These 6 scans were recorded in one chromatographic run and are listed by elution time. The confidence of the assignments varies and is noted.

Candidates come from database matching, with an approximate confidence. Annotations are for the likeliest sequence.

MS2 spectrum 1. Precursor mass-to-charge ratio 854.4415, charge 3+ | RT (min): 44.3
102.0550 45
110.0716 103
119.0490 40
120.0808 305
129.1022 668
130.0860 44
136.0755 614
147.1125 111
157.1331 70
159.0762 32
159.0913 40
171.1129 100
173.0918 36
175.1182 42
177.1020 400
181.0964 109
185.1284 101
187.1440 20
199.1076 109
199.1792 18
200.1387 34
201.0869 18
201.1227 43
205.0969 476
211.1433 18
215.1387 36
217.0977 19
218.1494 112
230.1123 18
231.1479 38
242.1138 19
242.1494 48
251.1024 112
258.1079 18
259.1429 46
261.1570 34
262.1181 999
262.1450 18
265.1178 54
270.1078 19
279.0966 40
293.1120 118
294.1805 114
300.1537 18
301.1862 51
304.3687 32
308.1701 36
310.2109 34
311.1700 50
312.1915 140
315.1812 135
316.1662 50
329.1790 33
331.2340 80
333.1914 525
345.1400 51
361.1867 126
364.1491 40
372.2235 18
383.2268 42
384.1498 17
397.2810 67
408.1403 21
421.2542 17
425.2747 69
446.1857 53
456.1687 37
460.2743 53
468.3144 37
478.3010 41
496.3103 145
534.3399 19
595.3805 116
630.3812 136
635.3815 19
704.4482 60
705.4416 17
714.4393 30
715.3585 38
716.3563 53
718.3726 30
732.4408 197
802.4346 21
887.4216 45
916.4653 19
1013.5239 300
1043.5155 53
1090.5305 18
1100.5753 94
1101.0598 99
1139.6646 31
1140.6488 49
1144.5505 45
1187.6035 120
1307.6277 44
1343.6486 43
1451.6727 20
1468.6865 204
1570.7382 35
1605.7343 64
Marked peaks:
* 102.0550 = imm E
* 110.0716 = imm H
* 120.0808 = imm F
* 129.1022 = y1-H2O
* 130.0860 = y1-NH3
* 147.1125 = y1
* 177.1020 = a2
* 200.1387 = y2-H2O
* 201.1227 = y2-NH3
* 205.0969 = b2
* 218.1494 = y2
* 262.1181 = b3
* 294.1805 = internal-PTL-H2O
* 300.1537 = internal-GLE
* 308.1701 = internal-AVH
* 312.1915 = internal-PTL
* 331.2340 = y3
* 333.1914 = a4
* 361.1867 = b4
* 384.1498 = internal-DPNG
* 397.2810 = internal-LIAV
* 421.2542 = internal-IAVH
* 425.2747 = internal-PTLI
* 456.1687 = internal-PEND
* 460.2743 = y4
* 496.3103 = internal-PTLIA
* 595.3805 = internal-PTLIAV
* 630.3812 = y6
* 802.4346 = y8
* 916.4653 = y9
* 1013.5239 = y10
* 1043.5155 = y20-NH3^2
* 1451.6727 = y14-NH3
* 1468.6865 = y14
* 1605.7343 = y15
Top hit: GFGVPTLIAVHPENDPNGDGLEIAK at M+1
Confidence: confident, 99%
Modified residues: none; Calculated monoisotopic mass: 2559.2969 Da; Order taken from the database: G1-F2, P5-V10, P12-D15, G18-D19, G20-L21

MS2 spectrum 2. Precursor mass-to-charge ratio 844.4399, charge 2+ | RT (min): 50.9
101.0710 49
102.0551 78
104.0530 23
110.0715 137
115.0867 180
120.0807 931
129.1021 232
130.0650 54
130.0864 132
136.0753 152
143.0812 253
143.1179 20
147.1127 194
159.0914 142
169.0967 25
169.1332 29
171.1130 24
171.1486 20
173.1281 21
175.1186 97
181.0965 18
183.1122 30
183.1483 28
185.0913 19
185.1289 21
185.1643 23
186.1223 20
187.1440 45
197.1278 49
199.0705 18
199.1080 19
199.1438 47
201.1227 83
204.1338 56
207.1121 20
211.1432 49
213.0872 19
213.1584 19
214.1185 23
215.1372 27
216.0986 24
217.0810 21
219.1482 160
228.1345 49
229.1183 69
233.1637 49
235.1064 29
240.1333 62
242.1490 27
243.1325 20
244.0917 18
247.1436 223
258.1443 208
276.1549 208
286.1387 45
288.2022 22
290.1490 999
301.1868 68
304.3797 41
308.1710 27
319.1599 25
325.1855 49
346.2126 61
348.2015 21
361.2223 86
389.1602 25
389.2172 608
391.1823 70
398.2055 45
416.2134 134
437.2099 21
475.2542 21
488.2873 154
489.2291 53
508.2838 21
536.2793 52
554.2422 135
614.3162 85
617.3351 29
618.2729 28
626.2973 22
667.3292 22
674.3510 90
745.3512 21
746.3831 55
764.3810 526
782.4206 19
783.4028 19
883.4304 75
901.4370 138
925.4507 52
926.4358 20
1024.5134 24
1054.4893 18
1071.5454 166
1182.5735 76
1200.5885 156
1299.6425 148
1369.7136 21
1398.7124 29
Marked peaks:
* 102.0551 = imm E
* 110.0715 = imm H
* 115.0867 = a1
* 120.0807 = imm F
* 129.1021 = y1-H2O
* 130.0864 = y1-NH3
* 136.0753 = imm Y
* 143.0812 = b1
* 143.1179 = internal-GL-CO
* 147.1127 = y1
* 171.1130 = internal-GL
* 171.1486 = internal-VV-CO
* 183.1483 = internal-PI-CO
* 199.1438 = internal-VV
* 201.1227 = internal-VE-CO
* 211.1432 = internal-PI
* 219.1482 = internal-FV-CO
* 229.1183 = internal-VE
* 247.1436 = internal-FV
* 258.1443 = y2-H2O
* 276.1549 = y2
* 286.1387 = internal-VEG
* 290.1490 = b2
* 308.1710 = internal-GLH
* 346.2126 = internal-FVV
* 348.2015 = internal-LHP
* 361.2223 = a3
* 389.2172 = b3
* 391.1823 = y3
* 475.2542 = internal-FVVE
* 488.2873 = b4
* 536.2793 = y9^2
* 554.2422 = y4
* 617.3351 = b5
* 618.2729 = internal-PIYDE
* 667.3292 = y5
* 674.3510 = b6
* 764.3810 = y6
* 883.4304 = y7-H2O
* 901.4370 = y7
* 1071.5454 = y9
* 1182.5735 = y10-H2O
* 1200.5885 = y10
* 1398.7124 = y12
Top hit: (+43.01)-VFVVEGLHPIYDEK
Confidence: fairly confident, 90%
Modified residues: carbamylation on the N-terminus; Calculated monoisotopic mass: 1686.8617 Da; Error: +2.1 ppm; Order taken from the database: none

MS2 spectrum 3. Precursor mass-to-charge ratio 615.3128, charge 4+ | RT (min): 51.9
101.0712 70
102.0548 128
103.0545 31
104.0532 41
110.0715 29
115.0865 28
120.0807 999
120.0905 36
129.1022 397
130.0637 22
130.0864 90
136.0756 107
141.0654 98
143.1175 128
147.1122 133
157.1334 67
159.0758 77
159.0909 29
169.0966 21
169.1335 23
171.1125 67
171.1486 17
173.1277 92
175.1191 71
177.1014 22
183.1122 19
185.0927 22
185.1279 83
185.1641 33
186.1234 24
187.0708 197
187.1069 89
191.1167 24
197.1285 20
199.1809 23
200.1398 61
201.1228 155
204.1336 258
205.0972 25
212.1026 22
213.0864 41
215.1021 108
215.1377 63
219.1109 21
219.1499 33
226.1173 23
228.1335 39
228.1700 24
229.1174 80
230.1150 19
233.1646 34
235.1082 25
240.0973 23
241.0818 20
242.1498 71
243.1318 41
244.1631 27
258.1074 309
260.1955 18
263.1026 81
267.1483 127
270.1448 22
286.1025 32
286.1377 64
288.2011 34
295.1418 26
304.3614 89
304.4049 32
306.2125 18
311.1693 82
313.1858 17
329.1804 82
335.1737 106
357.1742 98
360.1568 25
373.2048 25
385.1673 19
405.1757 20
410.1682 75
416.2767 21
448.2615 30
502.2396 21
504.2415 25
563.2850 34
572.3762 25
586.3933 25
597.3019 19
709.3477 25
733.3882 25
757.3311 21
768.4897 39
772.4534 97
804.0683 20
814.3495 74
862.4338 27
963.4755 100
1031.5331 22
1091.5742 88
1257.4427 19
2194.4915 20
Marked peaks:
* 102.0548 = imm E
* 104.0532 = imm M
* 120.0807 = imm F
* 129.1022 = y1-H2O
* 130.0864 = y1-NH3
* 143.1175 = internal-AV-CO
* 147.1122 = y1
* 159.0758 = a2
* 171.1125 = internal-AV
* 173.1277 = internal-TV-CO
* 183.1122 = internal-TV-H2O
* 186.1234 = y2-H2O
* 187.0708 = b2
* 187.1069 = y2-NH3
* 201.1228 = internal-TV
* 204.1336 = y2
* 215.1021 = internal-DV
* 228.1700 = internal-VK
* 229.1174 = internal-ID
* 230.1150 = a3
* 235.1082 = internal-FD-CO
* 240.0973 = b3-H2O
* 258.1074 = b3
* 263.1026 = internal-FD
* 267.1483 = internal-FF-CO
* 286.1377 = internal-DAV
* 295.1418 = internal-FF
* 329.1804 = a4
* 335.1737 = y3
* 357.1742 = b4
* 360.1568 = internal-DLM
* 410.1682 = internal-FFD
* 448.2615 = y4
* 504.2415 = b5
* 563.2850 = y5
* 597.3019 = y22^4
* 733.3882 = y7
* 862.4338 = y8
* 963.4755 = y9
* 1091.5742 = y10
Top hit: ADAVFFDVDSTVVKTEGIDLMGK at M+1
Confidence: confident, 99%
Modified residues: none; Calculated monoisotopic mass: 2456.2145 Da; Order taken from the database: F6-V13, G17-I18

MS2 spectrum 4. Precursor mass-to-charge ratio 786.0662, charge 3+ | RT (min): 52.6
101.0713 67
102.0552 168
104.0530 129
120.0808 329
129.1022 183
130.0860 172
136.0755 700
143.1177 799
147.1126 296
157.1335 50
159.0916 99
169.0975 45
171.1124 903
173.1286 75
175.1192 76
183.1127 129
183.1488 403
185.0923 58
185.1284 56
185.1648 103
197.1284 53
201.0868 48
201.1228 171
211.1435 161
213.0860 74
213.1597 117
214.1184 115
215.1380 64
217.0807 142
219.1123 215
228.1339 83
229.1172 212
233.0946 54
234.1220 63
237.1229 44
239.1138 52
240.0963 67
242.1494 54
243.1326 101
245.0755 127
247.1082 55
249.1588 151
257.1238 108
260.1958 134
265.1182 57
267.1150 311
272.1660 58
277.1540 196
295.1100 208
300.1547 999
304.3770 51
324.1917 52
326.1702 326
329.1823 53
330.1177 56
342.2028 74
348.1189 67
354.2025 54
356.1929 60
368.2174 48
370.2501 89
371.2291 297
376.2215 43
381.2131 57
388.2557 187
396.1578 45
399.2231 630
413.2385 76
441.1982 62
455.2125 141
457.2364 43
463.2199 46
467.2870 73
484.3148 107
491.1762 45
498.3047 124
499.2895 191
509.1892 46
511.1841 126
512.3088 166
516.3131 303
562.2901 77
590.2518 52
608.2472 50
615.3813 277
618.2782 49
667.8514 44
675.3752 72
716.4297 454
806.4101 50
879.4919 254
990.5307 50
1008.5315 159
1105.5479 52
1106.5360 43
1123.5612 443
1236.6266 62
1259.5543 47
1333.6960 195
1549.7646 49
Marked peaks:
* 101.0713 = imm Q
* 102.0552 = imm E
* 104.0530 = imm M
* 129.1022 = y1-H2O
* 130.0860 = y1-NH3
* 136.0755 = imm Y
* 143.1177 = a2
* 147.1126 = y1
* 171.1124 = b2
* 173.1286 = internal-TV-CO
* 183.1127 = internal-TV-H2O
* 183.1488 = internal-PI-CO
* 185.0923 = internal-DP-CO
* 185.1648 = internal-VL-CO
* 201.1228 = internal-TV
* 211.1435 = internal-PI
* 213.0860 = internal-DP
* 213.1597 = internal-VL
* 215.1380 = internal-LE-CO
* 217.0807 = internal-TD
* 228.1339 = internal-VQ
* 229.1172 = internal-EV
* 233.0946 = internal-MT
* 237.1229 = internal-YT-CO
* 242.1494 = internal-QL
* 243.1326 = internal-LE
* 245.0755 = internal-DE
* 247.1082 = internal-YT-H2O
* 249.1588 = internal-LY-CO
* 257.1238 = internal-QQ
* 260.1958 = y2
* 265.1182 = internal-YT
* 267.1150 = internal-YM-CO
* 277.1540 = internal-LY
* 295.1100 = internal-YM
* 300.1547 = b3
* 324.1917 = internal-LEV-H2O
* 326.1702 = internal-DPI
* 329.1823 = internal-TVQ
* 342.2028 = internal-LEV
* 348.1189 = internal-MTD
* 356.1929 = internal-VQQ
* 371.2291 = y3-NH3
* 376.2215 = internal-VLY
* 381.2131 = b4-H2O
* 388.2557 = y3
* 396.1578 = internal-YMT
* 399.2231 = b4
* 441.1982 = internal-DPID
* 455.2125 = internal-PIDE
* 457.2364 = internal-TVQQ
* 484.3148 = a5
* 498.3047 = y4-H2O
* 499.2895 = y4-NH3
* 509.1892 = internal-DEYT
* 511.1841 = internal-YMTD
* 512.3088 = b5
* 516.3131 = y4
* 562.2901 = y9^2
* 615.3813 = y5
* 618.2782 = internal-PIDEY
* 675.3752 = b6
* 716.4297 = y6
* 806.4101 = b7
* 879.4919 = y7
* 990.5307 = y8-H2O
* 1008.5315 = y8
* 1105.5479 = y9-H2O
* 1106.5360 = y9-NH3
* 1123.5612 = y9
* 1333.6960 = y11
* 1549.7646 = y13
Top hit: GLEVLYMTDPIDEYTVQQLK at M+1
Confidence: confident, 99%
Modified residues: none; Calculated monoisotopic mass: 2354.1716 Da; Order taken from the database: G1-L2, T8-D9, P10-I11

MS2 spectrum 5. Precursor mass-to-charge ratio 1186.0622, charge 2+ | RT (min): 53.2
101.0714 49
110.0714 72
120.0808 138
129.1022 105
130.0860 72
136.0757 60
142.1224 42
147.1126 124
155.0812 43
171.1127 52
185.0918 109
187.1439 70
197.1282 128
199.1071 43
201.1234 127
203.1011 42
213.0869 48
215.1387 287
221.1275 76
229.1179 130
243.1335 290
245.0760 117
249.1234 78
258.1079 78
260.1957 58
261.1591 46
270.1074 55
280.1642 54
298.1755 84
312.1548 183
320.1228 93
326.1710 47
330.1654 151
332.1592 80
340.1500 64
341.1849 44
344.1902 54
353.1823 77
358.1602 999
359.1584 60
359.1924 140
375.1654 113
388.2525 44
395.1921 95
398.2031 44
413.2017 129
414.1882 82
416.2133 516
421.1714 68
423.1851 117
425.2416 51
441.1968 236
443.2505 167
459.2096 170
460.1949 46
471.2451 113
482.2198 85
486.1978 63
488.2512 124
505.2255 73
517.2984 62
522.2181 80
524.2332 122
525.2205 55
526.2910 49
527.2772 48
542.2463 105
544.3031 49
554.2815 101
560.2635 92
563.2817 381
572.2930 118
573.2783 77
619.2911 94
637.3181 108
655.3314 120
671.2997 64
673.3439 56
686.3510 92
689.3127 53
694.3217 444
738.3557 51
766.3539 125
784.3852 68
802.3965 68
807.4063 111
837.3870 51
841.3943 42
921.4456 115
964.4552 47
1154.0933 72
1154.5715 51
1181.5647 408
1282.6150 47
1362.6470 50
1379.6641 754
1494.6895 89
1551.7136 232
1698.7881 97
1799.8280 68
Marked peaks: none
Top hit: unidentified

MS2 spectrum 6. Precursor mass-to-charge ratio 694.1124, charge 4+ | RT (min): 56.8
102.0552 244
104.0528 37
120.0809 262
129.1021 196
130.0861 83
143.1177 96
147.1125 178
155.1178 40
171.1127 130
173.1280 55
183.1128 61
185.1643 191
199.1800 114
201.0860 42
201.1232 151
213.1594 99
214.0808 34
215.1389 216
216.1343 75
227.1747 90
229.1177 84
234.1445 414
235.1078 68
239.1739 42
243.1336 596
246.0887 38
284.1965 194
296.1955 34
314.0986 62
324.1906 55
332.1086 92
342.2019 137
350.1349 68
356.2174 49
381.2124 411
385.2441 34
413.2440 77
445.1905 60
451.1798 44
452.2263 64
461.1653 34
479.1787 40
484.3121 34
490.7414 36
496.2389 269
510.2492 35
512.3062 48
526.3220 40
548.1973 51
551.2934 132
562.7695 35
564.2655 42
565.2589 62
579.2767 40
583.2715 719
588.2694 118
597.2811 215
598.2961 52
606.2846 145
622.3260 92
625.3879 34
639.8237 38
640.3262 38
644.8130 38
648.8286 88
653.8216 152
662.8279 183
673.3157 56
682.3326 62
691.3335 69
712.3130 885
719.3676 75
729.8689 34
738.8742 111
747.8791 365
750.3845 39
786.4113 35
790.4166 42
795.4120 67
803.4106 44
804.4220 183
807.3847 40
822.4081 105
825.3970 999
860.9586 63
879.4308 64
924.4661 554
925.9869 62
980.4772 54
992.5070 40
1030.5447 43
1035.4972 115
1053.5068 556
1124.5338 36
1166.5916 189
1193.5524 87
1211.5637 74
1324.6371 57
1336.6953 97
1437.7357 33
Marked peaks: none
Top hit: no reliable match

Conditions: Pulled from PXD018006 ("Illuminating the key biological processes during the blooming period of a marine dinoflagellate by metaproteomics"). The sample under study is from Prorocentrum donghaiense. Metaproteomic comparison of field-collected cells of the bloom-forming marine dinoflagellate Prorocentrum donghaiense at non-bloom, mid-bloom and late-bloom stages, asking how high biomass growth is sustained under low CO2 and inorganic nutrients. The deposited runs appear to be high-pH fractions of peptide samples. The proteins were cleaved with trypsin. Acquisition: HCD on Q Exactive HF.